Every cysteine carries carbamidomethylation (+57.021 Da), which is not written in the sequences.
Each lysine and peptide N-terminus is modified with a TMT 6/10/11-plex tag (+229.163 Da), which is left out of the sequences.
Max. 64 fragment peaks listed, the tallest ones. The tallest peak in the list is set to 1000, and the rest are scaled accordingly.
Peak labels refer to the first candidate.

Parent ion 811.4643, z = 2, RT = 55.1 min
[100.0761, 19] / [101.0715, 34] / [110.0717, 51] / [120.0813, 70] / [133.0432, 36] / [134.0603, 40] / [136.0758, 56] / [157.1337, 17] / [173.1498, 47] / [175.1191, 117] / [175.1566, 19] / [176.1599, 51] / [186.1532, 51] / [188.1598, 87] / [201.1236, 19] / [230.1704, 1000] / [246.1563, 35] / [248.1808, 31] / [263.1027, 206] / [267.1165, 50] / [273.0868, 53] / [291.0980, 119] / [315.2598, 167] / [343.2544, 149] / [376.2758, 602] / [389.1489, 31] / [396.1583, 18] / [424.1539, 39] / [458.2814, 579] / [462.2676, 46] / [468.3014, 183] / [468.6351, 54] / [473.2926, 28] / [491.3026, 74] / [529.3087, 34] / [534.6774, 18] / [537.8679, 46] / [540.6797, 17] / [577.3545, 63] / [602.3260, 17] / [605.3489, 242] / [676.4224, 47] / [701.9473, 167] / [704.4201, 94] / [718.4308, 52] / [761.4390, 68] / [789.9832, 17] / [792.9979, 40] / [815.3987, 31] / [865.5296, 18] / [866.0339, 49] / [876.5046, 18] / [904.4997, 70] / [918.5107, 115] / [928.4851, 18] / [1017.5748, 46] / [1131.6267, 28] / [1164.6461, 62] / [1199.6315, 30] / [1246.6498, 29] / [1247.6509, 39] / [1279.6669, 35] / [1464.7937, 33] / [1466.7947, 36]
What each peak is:
120.08 imm(F)
230.17 cleaved tag
263.10 internal DF
315.26 a1
343.25 b1
376.28 y1
458.28 b2
473.29 y2-H2O
491.30 y2
577.35 a3
605.35 b3
676.42 a4
704.42 b4
718.43 y4
761.44 b5
876.50 a6
904.50 b6
918.51 y6
1017.57 b7
1131.63 b8
1164.65 y8
1246.65 b9
1247.65 b9 isotope
1279.67 y9
Candidates, best first:
  IDFVGE(me)LNDK	0.90
Elemental formula: C68[13C]8H122N14[15N]2O22; Theoretical neutral mass: 1620.9129 Da; Backbone bonds with an ion: 9 of 9; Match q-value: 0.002

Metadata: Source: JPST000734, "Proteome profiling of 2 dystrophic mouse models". The sample was prepared from Mus musculus. Recorded for this sample: strain: C57BL/6 background; material: tibialis anterior muscle; health: mixed: healthy and Duchenne muscular dystrophy models; time: 80 weeks of age; multiplexed genotypes: wild type, mdx, mdx52 (3 mice each); fraction: IEF fraction 30. The protease here was trypsin. Precursors were fragmented using HCD; instrument: Q Exactive.